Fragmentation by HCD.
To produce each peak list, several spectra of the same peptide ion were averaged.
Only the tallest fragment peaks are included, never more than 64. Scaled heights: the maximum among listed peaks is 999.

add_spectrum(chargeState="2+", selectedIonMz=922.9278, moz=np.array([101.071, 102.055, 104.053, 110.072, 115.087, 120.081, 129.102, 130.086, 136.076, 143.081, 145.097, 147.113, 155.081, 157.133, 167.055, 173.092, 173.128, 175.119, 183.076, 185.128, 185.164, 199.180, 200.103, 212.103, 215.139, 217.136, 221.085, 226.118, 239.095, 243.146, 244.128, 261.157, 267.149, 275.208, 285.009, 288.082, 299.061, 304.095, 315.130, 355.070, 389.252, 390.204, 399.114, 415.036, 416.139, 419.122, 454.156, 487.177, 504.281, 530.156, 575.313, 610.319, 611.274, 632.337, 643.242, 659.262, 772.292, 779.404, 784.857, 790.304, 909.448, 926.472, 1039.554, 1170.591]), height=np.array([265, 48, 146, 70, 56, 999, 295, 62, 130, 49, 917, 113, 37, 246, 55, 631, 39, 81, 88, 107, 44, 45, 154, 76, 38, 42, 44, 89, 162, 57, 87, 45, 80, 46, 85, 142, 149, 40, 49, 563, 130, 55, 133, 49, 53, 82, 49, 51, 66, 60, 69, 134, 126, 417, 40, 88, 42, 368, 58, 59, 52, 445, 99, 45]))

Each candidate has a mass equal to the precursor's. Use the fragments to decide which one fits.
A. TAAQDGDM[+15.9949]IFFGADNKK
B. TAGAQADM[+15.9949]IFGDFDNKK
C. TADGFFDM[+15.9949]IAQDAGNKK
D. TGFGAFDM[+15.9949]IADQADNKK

(A)
b and y ions matched in the spectrum: 12 for A, 5 for B, 5 for C and 5 for D.

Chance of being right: 0.99
Marked peaks:
101.07	imm(Q)
104.05	imm(M)
115.09	internal AA-CO
120.08	imm(F)
129.10	y1-H2O
130.09	y1-NH3
143.08	internal AA
145.10	a2
147.11	y1
155.08	b2-H2O
173.09	b2
200.10	internal AQ
226.12	b3-H2O
243.15	internal NK
244.13	b3
261.16	internal IF
275.21	y2
288.08	internal DGD
315.13	internal AQD
389.25	y3
416.14	internal QDGD
504.28	y4
575.31	y5
632.34	y6
659.26	b7
779.40	y7
909.45	y8-NH3
926.47	y8
1039.55	y9